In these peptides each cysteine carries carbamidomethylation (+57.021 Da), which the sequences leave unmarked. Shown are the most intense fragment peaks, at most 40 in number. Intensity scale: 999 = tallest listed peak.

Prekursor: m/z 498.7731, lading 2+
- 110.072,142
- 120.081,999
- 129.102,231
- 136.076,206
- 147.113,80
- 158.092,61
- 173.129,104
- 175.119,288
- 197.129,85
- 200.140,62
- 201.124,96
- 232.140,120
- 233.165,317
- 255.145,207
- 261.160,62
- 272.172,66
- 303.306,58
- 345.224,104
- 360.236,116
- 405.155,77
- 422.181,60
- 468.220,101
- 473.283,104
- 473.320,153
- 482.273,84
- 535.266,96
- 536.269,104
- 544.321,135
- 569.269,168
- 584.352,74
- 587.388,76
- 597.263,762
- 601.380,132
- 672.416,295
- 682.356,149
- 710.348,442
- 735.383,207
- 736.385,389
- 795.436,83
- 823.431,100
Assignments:
* 175.119 = y1 +R
* 422.181 = y3 +CS
* 535.266 = y4 +L
* 735.383 = y6 +SI
* 261.160 = b2 +FL
* 158.092 = y1-NH3
* 405.155 = y3-NH3
* 233.165 = a2
* 120.081 = imm. F
* 536.269 = y4+i
* 736.385 = y6+i
Hits:
  FLSILCSR selected as M+1: 0.70
Neutral mass: 995.532 Da (M+1 peak)

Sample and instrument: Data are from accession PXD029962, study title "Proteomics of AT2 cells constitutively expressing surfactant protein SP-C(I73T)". Biological source: Mus musculus. The protease used was trypsin. Spectra from Q Exactive HF, fragmentation method HCD.